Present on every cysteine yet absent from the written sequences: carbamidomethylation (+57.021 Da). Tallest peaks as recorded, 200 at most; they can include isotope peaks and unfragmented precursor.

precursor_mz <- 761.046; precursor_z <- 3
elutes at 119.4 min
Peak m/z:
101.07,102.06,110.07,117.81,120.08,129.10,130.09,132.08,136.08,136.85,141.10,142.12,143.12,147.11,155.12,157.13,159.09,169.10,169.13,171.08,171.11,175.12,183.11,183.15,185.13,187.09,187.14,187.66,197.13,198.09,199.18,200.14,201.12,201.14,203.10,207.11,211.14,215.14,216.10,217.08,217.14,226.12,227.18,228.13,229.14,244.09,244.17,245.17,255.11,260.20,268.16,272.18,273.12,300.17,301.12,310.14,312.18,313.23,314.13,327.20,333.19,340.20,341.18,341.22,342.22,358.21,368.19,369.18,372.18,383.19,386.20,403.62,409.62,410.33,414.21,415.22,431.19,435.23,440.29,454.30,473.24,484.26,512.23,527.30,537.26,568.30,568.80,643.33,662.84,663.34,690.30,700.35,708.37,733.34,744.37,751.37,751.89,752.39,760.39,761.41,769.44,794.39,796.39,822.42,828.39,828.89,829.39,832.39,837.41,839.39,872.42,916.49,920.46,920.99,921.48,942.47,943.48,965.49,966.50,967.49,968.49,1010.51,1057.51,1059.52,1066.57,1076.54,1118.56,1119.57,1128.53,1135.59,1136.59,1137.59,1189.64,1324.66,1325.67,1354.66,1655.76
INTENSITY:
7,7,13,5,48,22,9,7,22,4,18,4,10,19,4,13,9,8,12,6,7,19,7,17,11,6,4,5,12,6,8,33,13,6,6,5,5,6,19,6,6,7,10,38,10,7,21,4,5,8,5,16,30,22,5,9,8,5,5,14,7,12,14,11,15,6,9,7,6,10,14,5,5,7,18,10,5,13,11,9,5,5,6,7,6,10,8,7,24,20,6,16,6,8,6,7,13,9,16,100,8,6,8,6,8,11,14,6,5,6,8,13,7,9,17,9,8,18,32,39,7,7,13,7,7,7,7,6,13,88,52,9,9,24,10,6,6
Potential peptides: {"LWNLVSDEPVADIEGHAPYR": 0.99}
Precursor neutral mass: 2280.116 Da | Order not fixed by the main ion series: L1-W2, S6-E8, P9-V10, H16-A17, P18-Y19
Explained peaks:
b10-H2O	1135.59
b10-H2O M+1	1136.59
y12(2+)	662.84
y12	1324.66
imm Y	136.08
b2	300.17
y12(2+) M+1	663.34
y1	175.12
b3	414.21
y6	700.35
a2	272.18
y7	829.39
internal-NLV	327.20
y3	435.23
imm H	110.07
y9	1057.51
y10	1128.53
y15(2+) M+1	828.89
internal-PVAD	383.19
y12 M+1	1325.67
internal-LVSD	415.22
imm W	159.09
b10-H2O M+2	1137.59
y8	942.47
y15(2+)	828.39
y5	643.33
b4	527.30
imm E	102.06
y15	1655.76
internal-PVA	268.16

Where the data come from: Derived from Dreissena rostriformis bugensis. Experimental condition: material: digestive gland. Cleaved with trypsin. Instrument of acquisition: Q Exactive HF-X.